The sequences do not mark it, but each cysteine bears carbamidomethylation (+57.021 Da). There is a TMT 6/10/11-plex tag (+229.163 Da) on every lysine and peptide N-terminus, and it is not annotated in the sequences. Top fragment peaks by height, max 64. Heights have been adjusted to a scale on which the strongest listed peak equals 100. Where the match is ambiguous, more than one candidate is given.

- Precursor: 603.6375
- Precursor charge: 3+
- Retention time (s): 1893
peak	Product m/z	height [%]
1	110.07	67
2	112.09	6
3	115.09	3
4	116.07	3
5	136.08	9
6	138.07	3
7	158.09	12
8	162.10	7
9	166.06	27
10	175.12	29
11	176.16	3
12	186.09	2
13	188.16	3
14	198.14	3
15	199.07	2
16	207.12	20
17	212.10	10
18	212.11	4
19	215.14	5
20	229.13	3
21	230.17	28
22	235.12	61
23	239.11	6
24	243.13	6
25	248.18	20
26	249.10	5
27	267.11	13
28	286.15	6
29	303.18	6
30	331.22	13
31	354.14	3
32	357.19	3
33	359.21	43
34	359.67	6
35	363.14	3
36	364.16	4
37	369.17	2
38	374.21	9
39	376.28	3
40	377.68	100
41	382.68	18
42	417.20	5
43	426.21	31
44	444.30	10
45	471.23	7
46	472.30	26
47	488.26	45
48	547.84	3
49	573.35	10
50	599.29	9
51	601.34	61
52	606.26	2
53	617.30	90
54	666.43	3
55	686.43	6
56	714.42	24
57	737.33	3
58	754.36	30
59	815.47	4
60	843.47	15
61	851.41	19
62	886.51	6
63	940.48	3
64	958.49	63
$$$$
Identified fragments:
- y1, 175.12
- y3, 303.18
- y4, 374.21
- y5, 488.26
- y6, 617.30
- y7, 754.36
- y7^2, 377.68
- y8, 851.41
- y8^2, 426.21
- b1, 359.21
- b2, 472.30
- b3, 601.34
- b4, 714.42
- b5, 843.47
- b6, 958.49
- y1-NH3, 158.09
- y2-NH3, 229.13
- y3-NH3, 286.15
- y4-NH3, 357.19
- y5-NH3, 471.23
- y6-H2O, 599.29
- y7-NH3, 737.33
- y7-NH3^2, 369.17
- y8-H2O^2, 417.20
- b6-H2O, 940.48
- a1, 331.22
- a2, 444.30
- a3, 573.35
- a4, 686.43
- a5, 815.47
- internal NA, 186.09
- internal PH-CO, 207.12
- internal IE-CO, 215.14
- internal PH, 235.12
- internal HE-CO, 239.11
- internal IE, 243.13
- internal HE-H2O, 249.10
- internal HE, 267.11
- internal PHE, 364.16
- internal PHENAG, 606.26
- imm H, 110.07
- imm R-NH3, 112.09
- intact tag, 230.17
Possible peptides:
1) EIELEDPHENAGAR, 0.99
Modified residues: only the fixed ones
Elemental formula: C73[13C]4H122N21[15N]O28
Calculated mass: 1807.8903 Da
Precursor error: +0.2 ppm
Backbone bonds with an ion: 12 of 13
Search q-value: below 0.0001
Precursor neutral mass: 1807.891 Da

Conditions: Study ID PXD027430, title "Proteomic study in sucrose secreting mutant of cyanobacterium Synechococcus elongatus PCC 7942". The biological material was derived from Synechococcus elongatus PCC 7942 = FACHB-805. Sample conditions: strain: PCC 7942. Protein cleavage by trypsin. Spectra from Q Exactive HF.